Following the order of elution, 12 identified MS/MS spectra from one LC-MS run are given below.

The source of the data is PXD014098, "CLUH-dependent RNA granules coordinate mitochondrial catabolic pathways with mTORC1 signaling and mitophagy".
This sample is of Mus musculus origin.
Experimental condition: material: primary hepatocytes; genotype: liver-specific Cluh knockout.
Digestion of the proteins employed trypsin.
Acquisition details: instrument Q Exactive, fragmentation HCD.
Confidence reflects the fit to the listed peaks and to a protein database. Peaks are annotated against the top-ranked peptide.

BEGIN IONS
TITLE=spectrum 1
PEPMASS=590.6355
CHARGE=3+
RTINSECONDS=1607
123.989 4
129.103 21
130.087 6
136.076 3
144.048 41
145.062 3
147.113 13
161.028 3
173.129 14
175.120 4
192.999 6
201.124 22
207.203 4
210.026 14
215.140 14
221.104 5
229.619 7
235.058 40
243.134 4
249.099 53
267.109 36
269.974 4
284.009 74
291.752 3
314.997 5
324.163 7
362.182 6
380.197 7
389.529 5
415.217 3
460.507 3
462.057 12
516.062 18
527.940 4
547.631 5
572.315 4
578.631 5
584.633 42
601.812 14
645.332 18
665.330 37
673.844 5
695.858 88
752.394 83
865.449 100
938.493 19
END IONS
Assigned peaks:
* 175.120 = y1
* 601.812 = y11++
* 645.332 = y12++
* 695.858 = y13++
* 752.394 = y14++
* 267.109 = b2
* 380.197 = b3
* 249.099 = b2-H2O
* 362.182 = b3-H2O
* 584.633 = p-H2O+++
Candidates:
1) EHITSSVAQQSSSPRR - fairly high
Modified residues: none; Precursor neutral mass: 1768.885 Da

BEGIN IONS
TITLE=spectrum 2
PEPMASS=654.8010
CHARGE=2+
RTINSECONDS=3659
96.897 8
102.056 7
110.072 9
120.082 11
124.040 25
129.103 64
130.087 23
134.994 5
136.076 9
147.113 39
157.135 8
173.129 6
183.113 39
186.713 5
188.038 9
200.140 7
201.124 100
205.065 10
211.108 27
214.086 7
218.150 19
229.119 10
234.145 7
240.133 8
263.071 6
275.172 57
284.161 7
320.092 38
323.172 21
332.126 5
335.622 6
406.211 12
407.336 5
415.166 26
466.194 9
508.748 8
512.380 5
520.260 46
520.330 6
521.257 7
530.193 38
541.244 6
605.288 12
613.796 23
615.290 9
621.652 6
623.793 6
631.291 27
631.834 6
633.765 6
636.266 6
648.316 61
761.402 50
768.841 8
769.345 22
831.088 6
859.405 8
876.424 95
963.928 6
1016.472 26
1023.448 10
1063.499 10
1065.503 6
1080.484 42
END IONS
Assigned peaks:
* 147.113 = y1
* 218.150 = y2
* 275.172 = y3
* 406.211 = y4
* 520.260 = y5
* 648.316 = y6
* 761.402 = y7
* 876.424 = y8
* 1023.448 = y9
* 1080.484 = y10
* 229.119 = b2
* 129.103 = y1-H2O
* 130.087 = y1-NH3
* 200.140 = y2-H2O
* 631.291 = y6-NH3
* 859.405 = y8-NH3
* 211.108 = b2-H2O
* 415.166 = b4-H2O
* 530.193 = b5-H2O
* 102.056 = a1
* 201.124 = a2
* 205.065 = internal-GM[Oxidation]
* 263.071 = internal-M[Oxidation]D
* 320.092 = internal-GM[Oxidation]D
Candidates:
1) EVGM[Oxidation]DLQNMGAK - high
Modified residues: oxidation on M4; Precursor neutral mass: 1307.587 Da

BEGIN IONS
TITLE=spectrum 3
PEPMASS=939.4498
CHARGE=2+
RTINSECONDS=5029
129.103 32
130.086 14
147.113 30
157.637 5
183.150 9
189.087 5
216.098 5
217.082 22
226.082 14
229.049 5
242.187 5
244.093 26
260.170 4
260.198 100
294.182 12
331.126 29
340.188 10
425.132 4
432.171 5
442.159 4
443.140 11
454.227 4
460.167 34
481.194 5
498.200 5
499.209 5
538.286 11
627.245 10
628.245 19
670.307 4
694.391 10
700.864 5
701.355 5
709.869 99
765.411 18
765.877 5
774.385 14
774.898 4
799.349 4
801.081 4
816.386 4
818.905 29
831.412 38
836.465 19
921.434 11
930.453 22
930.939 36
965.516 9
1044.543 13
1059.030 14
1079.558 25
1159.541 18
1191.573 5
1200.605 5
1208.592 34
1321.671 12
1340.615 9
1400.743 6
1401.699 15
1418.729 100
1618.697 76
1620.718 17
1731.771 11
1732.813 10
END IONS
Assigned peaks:
* 147.113 = y1
* 260.198 = y2
* 538.286 = y4
* 694.391 = y5
* 836.465 = y7
* 965.516 = y8
* 1079.558 = y9
* 1208.592 = y10
* 1321.671 = y11
* 1418.729 = y12
* 709.869 = y12++
* 774.385 = y13++
* 831.412 = y14++
* 217.082 = b2
* 331.126 = b3
* 460.167 = b4
* 670.307 = b6
* 799.349 = b7
* 1340.615 = b12
* 1618.697 = b14
* 1731.771 = b15
* 129.103 = y1-H2O
* 130.086 = y1-NH3
* 242.187 = y2-H2O
* 1191.573 = y10-NH3
* 1401.699 = y12-NH3
* 700.864 = y12-H2O++
* 701.355 = y12-NH3++
* 765.877 = y13-NH3++
* 442.159 = b4-H2O
* 443.140 = b4-NH3
* 189.087 = a2
* 432.171 = a4
* 930.453 = p-H2O++
* 930.939 = p-NH3++
* 216.098 = internal-EN-CO
* 226.082 = internal-EN-H2O
* 244.093 = internal-EN
* 340.188 = internal-EPI
* 454.227 = internal-NEPI
Candidates:
1) SENEPIENEAARYDLK - high
Modified residues: none; Precursor neutral mass: 1876.885 Da

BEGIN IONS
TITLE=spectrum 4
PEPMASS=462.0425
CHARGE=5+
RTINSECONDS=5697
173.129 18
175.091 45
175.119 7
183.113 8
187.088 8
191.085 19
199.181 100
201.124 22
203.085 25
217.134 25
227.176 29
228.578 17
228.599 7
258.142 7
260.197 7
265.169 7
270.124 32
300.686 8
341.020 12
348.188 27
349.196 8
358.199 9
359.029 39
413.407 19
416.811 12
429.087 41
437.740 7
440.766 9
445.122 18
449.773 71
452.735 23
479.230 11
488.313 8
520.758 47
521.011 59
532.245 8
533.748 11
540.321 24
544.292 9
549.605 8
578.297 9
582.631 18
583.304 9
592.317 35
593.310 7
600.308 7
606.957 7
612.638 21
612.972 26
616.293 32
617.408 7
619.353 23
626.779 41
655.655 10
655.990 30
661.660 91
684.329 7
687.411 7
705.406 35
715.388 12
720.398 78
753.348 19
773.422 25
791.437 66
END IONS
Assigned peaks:
* 348.188 = y4
* 479.230 = y5
* 616.293 = y6
* 753.348 = y7
* 533.748 = y10++
* 626.779 = y12++
* 612.638 = y17+++
* 661.660 = y18+++
* 416.811 = y19^5
* 227.176 = b2
* 199.181 = a2
* 715.388 = internal-PFNRLS
* 612.972 = y17+++ isotope
Candidates:
1) IIPFNRLSIGEGQQHHMGGSK - fairly high
Modified residues: none; Precursor neutral mass: 2305.176 Da

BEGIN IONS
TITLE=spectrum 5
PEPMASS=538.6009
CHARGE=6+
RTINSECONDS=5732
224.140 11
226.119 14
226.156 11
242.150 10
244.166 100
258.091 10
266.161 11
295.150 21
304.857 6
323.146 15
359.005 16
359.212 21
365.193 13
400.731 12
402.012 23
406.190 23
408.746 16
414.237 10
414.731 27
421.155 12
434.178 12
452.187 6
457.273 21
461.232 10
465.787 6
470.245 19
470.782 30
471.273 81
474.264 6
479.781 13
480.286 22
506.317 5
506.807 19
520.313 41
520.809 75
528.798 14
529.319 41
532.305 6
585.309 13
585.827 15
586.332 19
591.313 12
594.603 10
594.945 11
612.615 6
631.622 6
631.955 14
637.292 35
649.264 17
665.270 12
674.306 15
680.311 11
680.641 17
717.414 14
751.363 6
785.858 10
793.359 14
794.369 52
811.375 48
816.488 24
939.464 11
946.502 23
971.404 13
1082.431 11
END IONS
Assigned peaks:
* 470.245 = y3
* 811.375 = y6
* 406.190 = y6++
* 939.464 = y7
* 794.369 = y12++
* 594.603 = y14+++
* 637.292 = y16+++
* 680.311 = y17+++
* 242.150 = b2
* 479.781 = b8++
* 529.319 = b9++
* 266.161 = y2-H2O
* 793.359 = y6-H2O
* 461.232 = y7-H2O++
* 785.858 = y12-NH3++
* 224.140 = b2-H2O
* 365.193 = b6-NH3++
* 414.237 = b7-H2O++
* 414.731 = b7-NH3++
* 470.782 = b8-H2O++
* 471.273 = b8-NH3++
* 520.313 = b9-H2O++
* 520.809 = b9-NH3++
* 585.827 = b10-H2O++
* 586.332 = b10-NH3++
* 226.156 = internal-KP
* 258.091 = internal-PC[Carbamidomethyl]
* 323.146 = internal-GAGH
* 421.155 = internal-PC[Carbamidomethyl]Y
* 506.317 = internal-HRVL
* 649.264 = internal-PC[Carbamidomethyl]YLD
* 665.270 = internal-PDEWH
* 717.414 = internal-PNHRVL
* 680.641 = y17+++ isotope
Candidates:
1) QLPNHRVLVMEGAGHPC[Carbamidomethyl]YLDKPDEWHK - fairly high
Modified residues: carbamidomethylation on C17; Precursor neutral mass: 3225.562 Da

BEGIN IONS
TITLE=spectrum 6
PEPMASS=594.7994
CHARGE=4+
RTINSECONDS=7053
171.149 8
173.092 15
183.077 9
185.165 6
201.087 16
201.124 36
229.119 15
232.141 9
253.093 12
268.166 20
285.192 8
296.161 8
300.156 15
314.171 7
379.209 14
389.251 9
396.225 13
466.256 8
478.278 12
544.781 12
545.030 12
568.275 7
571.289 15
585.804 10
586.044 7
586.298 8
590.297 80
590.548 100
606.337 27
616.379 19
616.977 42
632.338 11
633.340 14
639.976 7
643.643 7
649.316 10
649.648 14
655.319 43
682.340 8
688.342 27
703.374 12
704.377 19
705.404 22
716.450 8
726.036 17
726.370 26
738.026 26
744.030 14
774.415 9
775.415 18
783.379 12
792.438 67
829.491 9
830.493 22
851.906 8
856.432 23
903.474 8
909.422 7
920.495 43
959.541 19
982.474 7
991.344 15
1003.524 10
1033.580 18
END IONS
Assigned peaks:
* 466.256 = y12+++
* 856.432 = y15++
* 571.289 = y15+++
* 616.977 = y16+++
* 982.474 = y17++
* 655.319 = y17+++
* 688.342 = y18+++
* 726.036 = y19+++
* 544.781 = y19++++
* 201.087 = b2
* 314.171 = b3
* 744.030 = b20+++
* 183.077 = b2-H2O
* 296.161 = b3-H2O
* 173.092 = a2
* 590.297 = p-H2O++++
* 590.548 = p-NH3++++
* 545.030 = y19++++ isotope
* 726.370 = y19+++ isotope
Candidates:
1) EALVDHGEEFAGRGRFPVFDK - fairly high
Modified residues: none; Precursor neutral mass: 2375.168 Da
Probably mixed in: GPLQSVQVFGR/2 at m/z 594.33, with y2 232.141, b3 268.166, y3 379.209, b4 396.225, y4 478.278, y5 606.337, y6 705.404, y7 792.438, y8 920.495, y9 1033.580

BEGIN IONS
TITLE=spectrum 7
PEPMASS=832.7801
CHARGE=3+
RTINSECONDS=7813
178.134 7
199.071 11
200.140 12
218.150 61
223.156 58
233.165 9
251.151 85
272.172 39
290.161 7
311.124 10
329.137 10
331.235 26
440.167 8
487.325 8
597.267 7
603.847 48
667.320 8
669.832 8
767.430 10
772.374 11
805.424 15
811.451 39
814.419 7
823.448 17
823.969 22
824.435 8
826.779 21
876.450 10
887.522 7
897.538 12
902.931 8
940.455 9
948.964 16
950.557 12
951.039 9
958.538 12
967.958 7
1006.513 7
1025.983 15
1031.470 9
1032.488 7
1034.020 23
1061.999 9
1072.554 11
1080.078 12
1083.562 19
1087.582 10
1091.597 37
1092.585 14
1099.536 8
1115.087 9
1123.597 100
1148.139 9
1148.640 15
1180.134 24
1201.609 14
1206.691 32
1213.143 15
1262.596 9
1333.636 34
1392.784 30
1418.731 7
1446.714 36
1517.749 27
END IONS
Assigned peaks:
* 218.150 = y2
* 331.235 = y3
* 487.325 = y5
* 887.522 = y9
* 1080.078 = y20++
* 1123.597 = y21++
* 1180.134 = y22++
* 251.151 = b2
* 597.267 = b6
* 948.964 = b17++
* 1034.020 = b19++
* 1083.562 = b20++
* 200.140 = y2-H2O
* 1091.597 = y21-CH4SO++
* 1115.087 = y21-NH3++
* 1148.139 = y22-CH4SO++
* 940.455 = b17-NH3++
* 223.156 = a2
* 811.451 = p-CH4SO+++
* 826.779 = p-H2O+++
* 1148.640 = y22-CH4SO++ isotope
Candidates:
1) HLSSGDLLRQNM[Oxidation]LQGTEIGVLAK - fairly high
Modified residues: oxidation on M12; Precursor neutral mass: 2495.318 Da

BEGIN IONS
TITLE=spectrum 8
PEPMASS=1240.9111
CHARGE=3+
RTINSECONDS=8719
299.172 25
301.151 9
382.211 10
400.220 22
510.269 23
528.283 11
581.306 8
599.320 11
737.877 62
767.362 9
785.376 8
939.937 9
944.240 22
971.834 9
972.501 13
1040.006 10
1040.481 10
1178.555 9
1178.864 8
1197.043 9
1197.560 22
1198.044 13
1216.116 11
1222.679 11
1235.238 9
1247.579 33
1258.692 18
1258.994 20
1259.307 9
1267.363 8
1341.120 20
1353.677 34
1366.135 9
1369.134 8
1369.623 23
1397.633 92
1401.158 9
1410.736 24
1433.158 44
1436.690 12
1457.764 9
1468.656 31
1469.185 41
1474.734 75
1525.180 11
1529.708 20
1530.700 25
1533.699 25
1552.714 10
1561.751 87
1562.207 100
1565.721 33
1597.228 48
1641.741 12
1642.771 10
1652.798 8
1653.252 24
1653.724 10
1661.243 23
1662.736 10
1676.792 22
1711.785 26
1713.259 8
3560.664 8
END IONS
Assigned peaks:
* 1474.734 = y11
* 737.877 = y11++
* 1676.792 = y13
* 939.937 = y15++
* 1040.006 = y17++
* 1197.043 = y20++
* 1247.579 = y21++
* 1369.134 = y23++
* 1397.633 = y24++
* 1433.158 = y25++
* 1468.656 = y26++
* 1597.228 = y29++
* 1661.243 = y30++
* 1711.785 = y31++
* 299.172 = b3
* 400.220 = b4
* 528.283 = b5
* 599.320 = b6
* 785.376 = b8
* 1642.771 = b17
* 1410.736 = y11-CH4SO
* 1401.158 = y25-CH4SO++
* 1552.714 = y28-H2O++
* 382.211 = b4-H2O
* 510.269 = b5-H2O
* 581.306 = b6-H2O
* 767.362 = b8-H2O
* 1235.238 = p-NH3+++
* 301.151 = internal-AQT
Candidates:
1) VAQTQAGEAAGGWTGQESLSDSDPEM[Oxidation]WELLQREK - fairly high
Modified residues: oxidation on M26; Precursor neutral mass: 3719.711 Da

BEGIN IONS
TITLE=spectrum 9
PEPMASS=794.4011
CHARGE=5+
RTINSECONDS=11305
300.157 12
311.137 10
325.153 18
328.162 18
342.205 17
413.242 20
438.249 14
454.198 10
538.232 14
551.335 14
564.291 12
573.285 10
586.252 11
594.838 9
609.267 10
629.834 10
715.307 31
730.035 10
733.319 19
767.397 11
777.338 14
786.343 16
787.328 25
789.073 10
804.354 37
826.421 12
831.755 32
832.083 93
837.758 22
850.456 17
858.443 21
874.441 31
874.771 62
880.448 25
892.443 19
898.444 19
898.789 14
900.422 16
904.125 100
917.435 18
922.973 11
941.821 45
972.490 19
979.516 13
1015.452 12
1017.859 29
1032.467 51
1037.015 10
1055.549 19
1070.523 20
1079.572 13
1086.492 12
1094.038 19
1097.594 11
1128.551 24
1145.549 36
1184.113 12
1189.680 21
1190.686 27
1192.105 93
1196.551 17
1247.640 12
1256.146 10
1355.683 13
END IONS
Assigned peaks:
* 438.249 = y4
* 551.335 = y5
* 850.456 = y10
* 1196.551 = y13
* 858.443 = y17++
* 922.973 = y18++
* 972.490 = y19++
* 1037.015 = y20++
* 1094.038 = y21++
* 1192.105 = y23++
* 1256.146 = y24++
* 837.758 = y24+++
* 880.448 = y25+++
* 1355.683 = y26++
* 904.125 = y26+++
* 941.821 = y27+++
* 979.516 = y28+++
* 1017.859 = y29+++
* 1055.549 = y30+++
* 586.252 = b5
* 733.319 = b6
* 804.354 = b7
* 917.435 = b8
* 1032.467 = b9
* 1145.549 = b10
* 1247.640 = y24-NH3++
* 325.153 = b3-H2O
* 454.198 = b4-H2O
* 715.307 = b6-H2O
* 786.343 = b7-H2O
* 787.328 = b7-NH3
* 900.422 = b8-NH3
* 1015.452 = b9-NH3
* 300.157 = internal-AID
* 328.162 = internal-AQQ
* 342.205 = internal-IDL
* 413.242 = internal-AIDL
Candidates:
1) EVNENFAIDLIAQQPVNEVEHRIIAC[Carbamidomethyl]DGGGGALGHPK - high
Modified residues: carbamidomethylation on C26; Precursor neutral mass: 3966.969 Da

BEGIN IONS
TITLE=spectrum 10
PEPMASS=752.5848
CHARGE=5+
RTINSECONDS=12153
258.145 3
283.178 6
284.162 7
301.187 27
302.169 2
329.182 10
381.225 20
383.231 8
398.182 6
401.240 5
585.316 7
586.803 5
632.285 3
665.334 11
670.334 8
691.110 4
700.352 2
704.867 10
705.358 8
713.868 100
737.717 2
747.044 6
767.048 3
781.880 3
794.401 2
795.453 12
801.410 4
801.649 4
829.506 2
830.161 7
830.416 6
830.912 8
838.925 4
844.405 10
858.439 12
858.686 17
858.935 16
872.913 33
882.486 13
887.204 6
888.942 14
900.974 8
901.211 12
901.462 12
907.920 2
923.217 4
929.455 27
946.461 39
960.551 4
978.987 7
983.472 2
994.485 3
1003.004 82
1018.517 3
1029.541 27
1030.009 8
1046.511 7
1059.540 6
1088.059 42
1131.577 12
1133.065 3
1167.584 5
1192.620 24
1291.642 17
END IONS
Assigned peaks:
* 381.225 = y3
* 585.316 = y5
* 795.453 = y7
* 882.486 = y8
* 1192.620 = y10
* 713.868 = y12++
* 329.182 = b4
* 704.867 = y12-H2O++
* 705.358 = y12-NH3++
* 830.912 = y14-H2O++
* 301.187 = a4
* 258.145 = internal-SGI
* 398.182 = internal-PHY
* 632.285 = internal-PHYFS
Candidates:
1) ASGIIDTLFQDRFFARELHDPHYFSPIGFPHK - fairly high
Modified residues: none; Precursor neutral mass: 3757.888 Da

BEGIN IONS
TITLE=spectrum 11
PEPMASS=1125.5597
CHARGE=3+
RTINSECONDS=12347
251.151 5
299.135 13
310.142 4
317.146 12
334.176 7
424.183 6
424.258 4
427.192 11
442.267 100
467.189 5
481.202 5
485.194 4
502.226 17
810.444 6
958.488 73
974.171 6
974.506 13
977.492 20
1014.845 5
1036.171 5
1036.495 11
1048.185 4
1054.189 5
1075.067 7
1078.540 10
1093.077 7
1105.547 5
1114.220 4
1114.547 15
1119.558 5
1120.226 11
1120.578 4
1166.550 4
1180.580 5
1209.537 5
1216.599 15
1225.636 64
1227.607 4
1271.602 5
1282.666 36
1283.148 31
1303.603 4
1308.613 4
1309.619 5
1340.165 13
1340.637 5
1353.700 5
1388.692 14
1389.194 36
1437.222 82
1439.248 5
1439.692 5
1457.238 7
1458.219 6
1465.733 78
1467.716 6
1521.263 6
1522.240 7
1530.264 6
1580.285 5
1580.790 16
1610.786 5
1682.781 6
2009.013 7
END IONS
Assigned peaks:
* 442.267 = y4
* 810.444 = y13++
* 1075.067 = y18++
* 1225.636 = y21++
* 1282.666 = y22++
* 1340.165 = y23++
* 1388.692 = y24++
* 1437.222 = y25++
* 1465.733 = y26++
* 1580.285 = y28++
* 317.146 = b3
* 502.226 = b5
* 424.258 = y4-H2O
* 1521.263 = y27-NH3++
* 299.135 = b3-H2O
* 427.192 = b4-H2O
* 1119.558 = p-H2O+++
* 310.142 = internal-PPD
* 424.183 = internal-PPDN
* 481.202 = internal-PDNPG
* 1389.194 = y24++ isotope
* 1580.790 = y28++ isotope
Candidates:
1) SQTQGPPDNPGFVESVDEYQFVERLLPPTK - fairly high
Modified residues: none; Precursor neutral mass: 3373.657 Da

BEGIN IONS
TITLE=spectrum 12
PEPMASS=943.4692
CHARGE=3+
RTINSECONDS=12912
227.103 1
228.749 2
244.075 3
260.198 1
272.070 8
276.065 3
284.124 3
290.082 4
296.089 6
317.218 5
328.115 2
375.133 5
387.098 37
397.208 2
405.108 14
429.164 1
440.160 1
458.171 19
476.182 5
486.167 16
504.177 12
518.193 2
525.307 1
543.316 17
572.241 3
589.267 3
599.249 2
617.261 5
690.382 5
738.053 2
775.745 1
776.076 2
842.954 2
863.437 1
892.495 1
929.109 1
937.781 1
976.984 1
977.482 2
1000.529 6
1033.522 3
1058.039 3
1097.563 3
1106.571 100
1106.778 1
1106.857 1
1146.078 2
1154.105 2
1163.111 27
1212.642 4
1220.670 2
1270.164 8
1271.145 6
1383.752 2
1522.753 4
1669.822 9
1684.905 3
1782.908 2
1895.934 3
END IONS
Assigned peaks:
* 260.198 = y2
* 317.218 = y3
* 543.316 = y5
* 690.382 = y6
* 1220.670 = y10
* 1383.752 = y11
* 1684.905 = y14
* 842.954 = y14++
* 892.495 = y15++
* 1000.529 = y17++
* 1058.039 = y18++
* 1106.571 = y19++
* 1163.111 = y20++
* 1212.642 = y21++
* 1270.164 = y22++
* 290.082 = b2
* 405.108 = b3
* 504.177 = b4
* 617.261 = b5
* 525.307 = y5-H2O
* 1097.563 = y19-H2O++
* 1154.105 = y20-H2O++
* 272.070 = b2-H2O
* 387.098 = b3-H2O
* 486.167 = b4-H2O
* 599.249 = b5-H2O
* 476.182 = a4
* 589.267 = a5
* 937.781 = p-NH3+++
* 227.103 = internal-PE
* 276.065 = internal-C[Carbamidomethyl]D
* 284.124 = internal-PEG
* 328.115 = internal-PDD
* 375.133 = internal-C[Carbamidomethyl]DV
* 397.208 = internal-PEGI
* 429.164 = internal-PDDT
Candidates:
1) EC[Carbamidomethyl]DVLPDDTVSTLYNRFLFPEGIK - high
Modified residues: carbamidomethylation on C2; Precursor neutral mass: 2827.386 Da